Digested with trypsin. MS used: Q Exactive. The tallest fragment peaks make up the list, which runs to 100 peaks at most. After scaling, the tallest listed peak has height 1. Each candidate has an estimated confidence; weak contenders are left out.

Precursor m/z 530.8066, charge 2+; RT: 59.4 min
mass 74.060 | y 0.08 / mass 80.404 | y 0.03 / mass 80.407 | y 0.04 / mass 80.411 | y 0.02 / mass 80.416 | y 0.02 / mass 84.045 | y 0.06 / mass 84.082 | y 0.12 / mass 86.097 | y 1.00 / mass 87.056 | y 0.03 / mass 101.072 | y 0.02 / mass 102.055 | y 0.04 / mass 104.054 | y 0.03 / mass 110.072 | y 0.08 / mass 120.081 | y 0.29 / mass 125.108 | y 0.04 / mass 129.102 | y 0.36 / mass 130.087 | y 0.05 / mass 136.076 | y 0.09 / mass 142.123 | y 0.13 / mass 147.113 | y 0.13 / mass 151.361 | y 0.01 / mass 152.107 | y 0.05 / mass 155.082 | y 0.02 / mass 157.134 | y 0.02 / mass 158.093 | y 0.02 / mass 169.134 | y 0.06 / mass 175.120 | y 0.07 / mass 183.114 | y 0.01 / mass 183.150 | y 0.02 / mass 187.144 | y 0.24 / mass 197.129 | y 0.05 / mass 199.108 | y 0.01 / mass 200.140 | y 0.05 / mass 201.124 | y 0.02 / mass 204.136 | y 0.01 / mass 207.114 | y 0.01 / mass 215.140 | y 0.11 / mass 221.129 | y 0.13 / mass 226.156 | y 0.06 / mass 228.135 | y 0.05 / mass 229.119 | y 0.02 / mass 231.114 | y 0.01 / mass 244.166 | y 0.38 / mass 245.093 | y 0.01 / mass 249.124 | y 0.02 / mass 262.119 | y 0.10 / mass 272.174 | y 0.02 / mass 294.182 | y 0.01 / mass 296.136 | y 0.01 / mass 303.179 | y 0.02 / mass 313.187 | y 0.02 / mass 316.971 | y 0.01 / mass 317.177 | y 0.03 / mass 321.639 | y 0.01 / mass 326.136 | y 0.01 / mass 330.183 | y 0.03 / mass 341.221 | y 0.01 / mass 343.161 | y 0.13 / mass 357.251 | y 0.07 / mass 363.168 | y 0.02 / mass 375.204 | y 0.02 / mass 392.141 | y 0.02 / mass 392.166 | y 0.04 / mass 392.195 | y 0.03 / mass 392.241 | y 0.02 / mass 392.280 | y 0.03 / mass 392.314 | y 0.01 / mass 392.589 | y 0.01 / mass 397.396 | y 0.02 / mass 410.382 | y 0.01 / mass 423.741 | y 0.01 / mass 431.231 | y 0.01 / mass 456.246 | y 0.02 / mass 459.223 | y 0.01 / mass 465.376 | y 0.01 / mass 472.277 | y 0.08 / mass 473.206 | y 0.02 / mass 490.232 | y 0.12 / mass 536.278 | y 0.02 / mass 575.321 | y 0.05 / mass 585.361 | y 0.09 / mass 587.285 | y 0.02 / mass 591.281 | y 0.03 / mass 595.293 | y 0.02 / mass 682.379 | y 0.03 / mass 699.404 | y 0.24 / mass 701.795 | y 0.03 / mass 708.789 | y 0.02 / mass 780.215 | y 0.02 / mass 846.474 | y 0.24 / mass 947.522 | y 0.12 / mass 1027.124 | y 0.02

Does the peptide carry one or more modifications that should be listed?
The answer is no.

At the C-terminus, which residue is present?
Lysine [K].

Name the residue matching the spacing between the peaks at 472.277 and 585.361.
They sit 113.084 apart, and that matches leucine or isoleucine (L/I) (residue mass 113.084).

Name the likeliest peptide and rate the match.
LTFNIDLPK
ID confidence: 0.99
Competing matches: -

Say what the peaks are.
86.097 Imm-L/I, 244.166 y2, 129.102 y1-18, 120.081 Imm-F, 187.144 a2, 846.474 y7, 699.404 y6, 147.113 y1, 343.161 int(NID), 221.129 int(TF-28), 490.232 int(FNID), 947.522 y8, 84.082 Imm-K-17, 215.140 b2, 262.119 int(FN), 585.361 y5, 74.060 Imm-T, 472.277 y4, 357.251 y3, 226.156 y2-18, 200.140 int(NI-28), 228.135 int(NI), 130.087 y1-17, 197.129 b2-18, 87.056 Imm-N, 682.379 y6-17, 363.168 int(TFN), 456.246 int(NIDL), 201.124 int(ID-28), 229.119 int(ID), 375.204 int(FNI), 249.124 int(TF), 423.741 y7^2, 231.114 int(TF-18), 459.223 b4-17

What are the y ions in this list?
y1, y2, y3, y4, y5, y6, y7 and y8.

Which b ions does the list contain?
b2.

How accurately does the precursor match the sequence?
We calculate m/z 530.8055, so the error is +2.1 ppm.